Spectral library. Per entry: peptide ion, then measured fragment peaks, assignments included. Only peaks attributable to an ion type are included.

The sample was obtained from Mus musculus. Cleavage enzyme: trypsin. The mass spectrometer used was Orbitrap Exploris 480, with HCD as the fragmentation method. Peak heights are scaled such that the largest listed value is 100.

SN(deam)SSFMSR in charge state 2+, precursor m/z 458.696
<pre>
120.081 : 12 immonium F
175.072 : 14 a2
175.119 : 32 y1
185.055 : 11 b2-H2O
203.067 : 50 b2
262.151 : 19 y2
272.088 : 14 b3-H2O
290.098 : 17 b3
393.193 : 40 y3
540.260 : 53 y4
627.292 : 100 y5
714.323 : 58 y6
829.348 : 24 y7
</pre>
Assignment confidence: secure, 99%